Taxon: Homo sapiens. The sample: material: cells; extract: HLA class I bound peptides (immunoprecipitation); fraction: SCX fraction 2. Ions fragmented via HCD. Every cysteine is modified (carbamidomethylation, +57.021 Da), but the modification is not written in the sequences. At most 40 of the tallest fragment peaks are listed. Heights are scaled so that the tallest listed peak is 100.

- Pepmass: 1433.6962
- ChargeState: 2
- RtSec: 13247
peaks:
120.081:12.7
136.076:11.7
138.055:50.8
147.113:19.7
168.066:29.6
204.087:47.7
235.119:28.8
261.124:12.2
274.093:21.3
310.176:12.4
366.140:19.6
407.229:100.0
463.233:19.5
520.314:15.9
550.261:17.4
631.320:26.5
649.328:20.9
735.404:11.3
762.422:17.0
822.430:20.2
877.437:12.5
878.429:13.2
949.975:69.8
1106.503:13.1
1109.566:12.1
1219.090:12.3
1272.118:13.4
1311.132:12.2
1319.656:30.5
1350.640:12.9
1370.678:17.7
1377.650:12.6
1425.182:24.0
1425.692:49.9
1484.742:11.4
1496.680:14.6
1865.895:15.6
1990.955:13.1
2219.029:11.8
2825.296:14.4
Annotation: {"407.229": "y3", "1425.692": "precursor-NH3²⁺+i", "1319.656": "y24²⁺", "235.119": "int(PH)", "631.320": "b6-H2O", "1425.182": "precursor-NH3²⁺", "649.328": "b6", "822.430": "y8", "147.113": "y1", "463.233": "b4", "1370.678": "y13", "550.261": "b5", "762.422": "b7", "520.314": "y4", "1496.680": "b13", "1106.503": "b10", "120.081": "F immonium", "877.437": "b8", "310.176": "y2", "261.124": "int(PY)", "1311.132": "y24-NH3²⁺", "1109.566": "y11", "2219.029": "b20", "136.076": "Y immonium", "735.404": "y7"}
Proposed peptide: DLPHSVIDNDNYLNFSSLSSGALPYK [99%]
Mods: none
Elemental formula: C128H192N32O43
Calculated monoisotopic mass: 2865.3821 Da
Explained intensity: 60%
Cleavages seen: 16 of 25
From protein: Pleckstrin homology-like domain family B member 2 (PHLDB2, Q86SQ0)
Protein positions: 290-315
Organism: Homo sapiens